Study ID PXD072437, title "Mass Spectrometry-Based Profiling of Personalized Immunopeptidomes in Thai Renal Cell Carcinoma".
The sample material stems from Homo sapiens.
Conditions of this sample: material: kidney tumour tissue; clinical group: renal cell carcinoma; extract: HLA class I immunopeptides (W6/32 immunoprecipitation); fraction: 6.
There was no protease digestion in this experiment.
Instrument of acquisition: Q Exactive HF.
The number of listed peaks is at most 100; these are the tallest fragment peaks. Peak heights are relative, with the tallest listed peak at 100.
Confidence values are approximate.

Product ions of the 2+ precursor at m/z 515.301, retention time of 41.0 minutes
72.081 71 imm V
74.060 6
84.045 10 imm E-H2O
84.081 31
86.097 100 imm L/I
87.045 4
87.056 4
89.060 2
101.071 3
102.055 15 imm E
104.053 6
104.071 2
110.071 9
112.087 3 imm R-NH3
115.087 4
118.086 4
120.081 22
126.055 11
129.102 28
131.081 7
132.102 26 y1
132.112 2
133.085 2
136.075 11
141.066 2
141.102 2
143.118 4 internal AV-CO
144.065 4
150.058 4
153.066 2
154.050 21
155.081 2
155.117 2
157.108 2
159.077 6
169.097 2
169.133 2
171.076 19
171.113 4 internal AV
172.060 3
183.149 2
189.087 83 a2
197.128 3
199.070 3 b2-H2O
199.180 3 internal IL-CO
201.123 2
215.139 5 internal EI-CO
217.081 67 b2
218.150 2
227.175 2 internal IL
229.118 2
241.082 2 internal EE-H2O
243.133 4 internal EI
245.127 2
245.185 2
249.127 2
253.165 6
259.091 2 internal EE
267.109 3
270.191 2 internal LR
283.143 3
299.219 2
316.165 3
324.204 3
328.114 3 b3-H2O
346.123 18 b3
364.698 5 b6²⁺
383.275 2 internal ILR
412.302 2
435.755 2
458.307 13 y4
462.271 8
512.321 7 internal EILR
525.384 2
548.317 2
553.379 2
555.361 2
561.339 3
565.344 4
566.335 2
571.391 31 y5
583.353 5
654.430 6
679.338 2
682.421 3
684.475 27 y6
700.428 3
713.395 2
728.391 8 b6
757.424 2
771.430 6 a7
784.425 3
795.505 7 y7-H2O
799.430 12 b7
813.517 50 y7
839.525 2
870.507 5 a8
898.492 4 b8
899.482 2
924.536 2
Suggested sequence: SEEILRAVL
Match confidence: 0.95
Runners-up: none
Modifications: none; Monoisotopic mass: 1028.5866 Da; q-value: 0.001; Residues the ladder does not order: S1-E2